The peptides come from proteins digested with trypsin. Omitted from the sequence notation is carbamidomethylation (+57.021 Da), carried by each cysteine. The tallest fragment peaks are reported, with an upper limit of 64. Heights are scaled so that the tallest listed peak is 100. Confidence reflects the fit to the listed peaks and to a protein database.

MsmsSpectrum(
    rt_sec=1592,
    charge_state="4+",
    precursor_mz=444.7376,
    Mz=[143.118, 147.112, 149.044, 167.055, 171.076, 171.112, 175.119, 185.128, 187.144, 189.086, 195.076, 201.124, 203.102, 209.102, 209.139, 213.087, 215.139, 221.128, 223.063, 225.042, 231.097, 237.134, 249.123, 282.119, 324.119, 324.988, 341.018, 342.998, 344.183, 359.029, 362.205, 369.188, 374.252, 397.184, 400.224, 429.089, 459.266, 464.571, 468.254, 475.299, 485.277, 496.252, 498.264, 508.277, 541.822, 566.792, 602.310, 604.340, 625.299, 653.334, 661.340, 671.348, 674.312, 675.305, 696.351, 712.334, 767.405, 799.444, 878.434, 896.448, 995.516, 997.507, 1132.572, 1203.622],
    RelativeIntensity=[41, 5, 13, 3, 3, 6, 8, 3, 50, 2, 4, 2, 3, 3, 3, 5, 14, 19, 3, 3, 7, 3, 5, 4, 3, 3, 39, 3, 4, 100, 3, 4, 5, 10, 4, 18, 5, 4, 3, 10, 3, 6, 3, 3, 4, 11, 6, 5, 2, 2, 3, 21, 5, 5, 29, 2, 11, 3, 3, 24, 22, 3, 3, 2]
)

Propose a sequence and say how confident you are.
#1 GITISTAHVEYETAKR: 0.99

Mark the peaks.
y1+ (175.119) | y3+ (374.252) | y4+ (475.299) | y5+ (604.340) | y6+ (767.405) | y7+ (896.448) | y8+ (995.516) | y8++ (498.264) | y9+ (1132.572) | y9++ (566.792) | y10+ (1203.622) | y10++ (602.310) | y12++ (696.351) | y12+++ (464.571) | b2+ (171.112) | y7-H2O+ (878.434) | a2+ (143.118) | STAH internal (397.184)

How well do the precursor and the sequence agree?
Taking 444.7376 as the calculated m/z, the error equals 0.0 ppm.

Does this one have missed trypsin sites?
No cut occurred after K15, so the count is 1.

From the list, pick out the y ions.
y1, y3, y4, y5, y6, y7, y8, y9, y10 and y12.

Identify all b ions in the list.
b2.